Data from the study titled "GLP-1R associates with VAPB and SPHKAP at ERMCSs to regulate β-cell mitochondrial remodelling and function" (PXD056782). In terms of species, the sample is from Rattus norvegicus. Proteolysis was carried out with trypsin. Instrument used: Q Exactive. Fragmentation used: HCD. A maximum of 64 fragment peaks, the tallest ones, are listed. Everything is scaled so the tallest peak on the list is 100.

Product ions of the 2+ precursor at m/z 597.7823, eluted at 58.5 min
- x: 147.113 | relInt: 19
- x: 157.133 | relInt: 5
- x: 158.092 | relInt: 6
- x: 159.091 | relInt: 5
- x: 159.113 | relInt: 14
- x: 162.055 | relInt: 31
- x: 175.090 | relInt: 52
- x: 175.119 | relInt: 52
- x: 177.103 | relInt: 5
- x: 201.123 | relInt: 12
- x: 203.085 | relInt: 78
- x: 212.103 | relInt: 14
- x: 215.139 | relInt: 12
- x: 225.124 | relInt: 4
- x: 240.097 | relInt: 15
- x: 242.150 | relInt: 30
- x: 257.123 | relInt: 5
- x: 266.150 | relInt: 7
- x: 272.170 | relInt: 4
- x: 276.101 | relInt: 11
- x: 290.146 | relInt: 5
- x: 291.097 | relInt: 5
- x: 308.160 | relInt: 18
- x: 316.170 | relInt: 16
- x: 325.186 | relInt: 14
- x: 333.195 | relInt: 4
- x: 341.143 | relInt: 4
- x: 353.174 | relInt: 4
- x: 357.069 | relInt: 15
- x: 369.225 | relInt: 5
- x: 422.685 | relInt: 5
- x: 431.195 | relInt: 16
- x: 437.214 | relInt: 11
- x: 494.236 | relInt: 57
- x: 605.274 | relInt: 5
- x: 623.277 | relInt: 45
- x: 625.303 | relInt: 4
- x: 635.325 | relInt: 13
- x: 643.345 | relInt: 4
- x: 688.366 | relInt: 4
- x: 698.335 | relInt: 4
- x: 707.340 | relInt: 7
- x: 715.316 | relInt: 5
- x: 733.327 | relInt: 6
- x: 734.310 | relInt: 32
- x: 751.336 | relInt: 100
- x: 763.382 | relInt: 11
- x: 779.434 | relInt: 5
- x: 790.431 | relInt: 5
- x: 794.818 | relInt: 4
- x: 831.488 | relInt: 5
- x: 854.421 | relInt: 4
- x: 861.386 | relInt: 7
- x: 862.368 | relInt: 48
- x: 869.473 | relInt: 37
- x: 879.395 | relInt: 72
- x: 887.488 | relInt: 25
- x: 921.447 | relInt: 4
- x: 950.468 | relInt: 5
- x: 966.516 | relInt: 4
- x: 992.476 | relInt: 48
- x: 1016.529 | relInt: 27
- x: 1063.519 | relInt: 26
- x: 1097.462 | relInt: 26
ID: MALQQEGFDR 99%
PTMs: none
Formula: C50H79N15O17S
Calculated monoisotopic mass: 1193.5499 Da
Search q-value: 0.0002
Precursor neutral mass: 1193.550 Da
Fragment ions: 158.09 = y1-17; 175.09 = a2; 175.12 = y1; 203.09 = b2; 242.15 = int. LQ; 257.12 = int. QQ; 290.15 = y2; 316.17 = b3; 431.20 = y7-18^2; 437.21 = y3; 494.24 = y4; 623.28 = y5; 733.33 = y6-18; 734.31 = y6-17; 751.34 = y6; 861.39 = y7-18; 862.37 = y7-17; 879.40 = y7; 992.48 = y8; 1063.52 = y9